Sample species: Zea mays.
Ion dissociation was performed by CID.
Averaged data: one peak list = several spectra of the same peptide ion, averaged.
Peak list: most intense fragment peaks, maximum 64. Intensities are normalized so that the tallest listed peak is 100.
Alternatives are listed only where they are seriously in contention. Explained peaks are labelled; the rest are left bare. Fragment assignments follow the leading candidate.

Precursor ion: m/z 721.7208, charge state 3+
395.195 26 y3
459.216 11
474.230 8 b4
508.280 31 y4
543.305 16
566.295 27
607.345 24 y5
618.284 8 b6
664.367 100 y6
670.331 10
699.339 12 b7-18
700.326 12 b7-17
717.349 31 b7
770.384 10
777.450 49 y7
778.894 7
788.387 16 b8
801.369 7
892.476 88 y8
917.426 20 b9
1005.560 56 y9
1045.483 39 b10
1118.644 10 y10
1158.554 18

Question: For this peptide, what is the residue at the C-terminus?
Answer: Arginine [R].

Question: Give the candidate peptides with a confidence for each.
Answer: LMTQSGVAEQILDLGVLGYR
Assignment confidence: confident

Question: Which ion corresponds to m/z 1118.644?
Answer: The signal at m/z 1118.644 is annotated y10: the last 10 residues (ILDLGVLGYR), charge 1+.

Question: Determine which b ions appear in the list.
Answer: b4, b6, b7, b8, b9 and b10.

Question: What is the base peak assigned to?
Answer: Peak at m/z 664.367, assigned y6: the last 6 residues (GVLGYR), charge 1+.

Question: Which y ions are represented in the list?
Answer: y3, y4, y5, y6, y7, y8, y9 and y10.